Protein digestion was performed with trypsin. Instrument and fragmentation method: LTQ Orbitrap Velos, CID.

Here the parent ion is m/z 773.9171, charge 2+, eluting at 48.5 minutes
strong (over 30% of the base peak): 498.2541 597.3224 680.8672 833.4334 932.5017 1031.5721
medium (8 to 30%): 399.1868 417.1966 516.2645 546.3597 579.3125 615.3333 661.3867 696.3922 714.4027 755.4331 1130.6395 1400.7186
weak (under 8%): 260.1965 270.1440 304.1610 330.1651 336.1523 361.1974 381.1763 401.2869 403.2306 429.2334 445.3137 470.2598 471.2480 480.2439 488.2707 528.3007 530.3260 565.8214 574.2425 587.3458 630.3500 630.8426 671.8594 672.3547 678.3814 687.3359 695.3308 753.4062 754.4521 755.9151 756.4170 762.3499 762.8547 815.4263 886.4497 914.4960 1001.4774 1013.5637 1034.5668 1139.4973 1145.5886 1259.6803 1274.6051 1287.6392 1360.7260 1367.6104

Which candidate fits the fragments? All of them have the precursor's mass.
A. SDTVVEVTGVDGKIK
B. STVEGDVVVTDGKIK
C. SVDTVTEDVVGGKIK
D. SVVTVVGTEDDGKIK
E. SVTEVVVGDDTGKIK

Answer: E

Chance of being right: 0.99
Interpreted peaks: {"260.1965": "y2", "270.1440": "b3-H2O", "330.1651": "internal-VTE", "399.1868": "b4-H2O", "417.1966": "b4", "429.2334": "internal-VTEV", "445.3137": "y4", "488.2707": "a5", "498.2541": "b5-H2O", "516.2645": "b5", "546.3597": "y5", "565.8214": "y11^2", "597.3224": "b6-H2O", "615.3333": "b6", "630.3500": "y12^2", "661.3867": "y6", "671.8594": "y13-H2O^2", "672.3547": "y13-NH3^2", "680.8672": "y13^2", "696.3922": "b7-H2O", "714.4027": "b7", "753.4062": "b8-H2O", "815.4263": "y8-H2O", "833.4334": "y8", "886.4497": "b9", "914.4960": "y9-H2O", "932.5017": "y9", "1001.4774": "b10", "1013.5637": "y10-H2O", "1031.5721": "y10", "1130.6395": "y11", "1259.6803": "y12", "1287.6392": "b13", "1360.7260": "y13", "1400.7186": "b14"}